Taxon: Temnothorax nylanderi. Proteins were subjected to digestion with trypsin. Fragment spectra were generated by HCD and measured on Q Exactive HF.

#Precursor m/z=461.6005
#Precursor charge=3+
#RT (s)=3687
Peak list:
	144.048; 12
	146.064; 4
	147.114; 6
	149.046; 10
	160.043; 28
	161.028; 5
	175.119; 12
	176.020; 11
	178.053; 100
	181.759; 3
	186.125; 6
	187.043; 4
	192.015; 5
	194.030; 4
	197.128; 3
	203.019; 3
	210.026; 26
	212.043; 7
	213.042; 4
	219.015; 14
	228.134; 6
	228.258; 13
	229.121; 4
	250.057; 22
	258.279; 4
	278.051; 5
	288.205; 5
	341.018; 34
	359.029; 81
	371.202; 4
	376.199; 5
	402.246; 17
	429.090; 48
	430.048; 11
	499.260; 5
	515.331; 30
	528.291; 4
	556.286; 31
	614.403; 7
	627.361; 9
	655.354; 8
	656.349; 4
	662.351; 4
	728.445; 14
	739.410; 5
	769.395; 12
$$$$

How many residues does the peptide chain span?
A total of 13 residues.

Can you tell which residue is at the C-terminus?
The residue is arginine (R).

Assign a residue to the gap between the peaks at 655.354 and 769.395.
The residue mass of asparagine (N) is 114.043, which matches the gap of 114.041.

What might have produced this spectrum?
RVDGAGVNVINLR (prob. 0.99)

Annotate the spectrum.
175.12 (y1), 288.21 (y2), 402.25 (y3), 515.33 (y4), 614.40 (y5), 728.45 (y6), 371.20 (b3), 499.26 (b5), 556.29 (b6), 655.35 (b7), 769.40 (b8), 376.20 (b8-H2O^2), 528.29 (a6), 627.36 (a7), 228.13 (AGV internal)

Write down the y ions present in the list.
y1, y2, y3, y4, y5 and y6.

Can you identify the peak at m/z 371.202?
That's b3 at m/z 371.202, in other words the first 3 residues (RVD), charge 1+.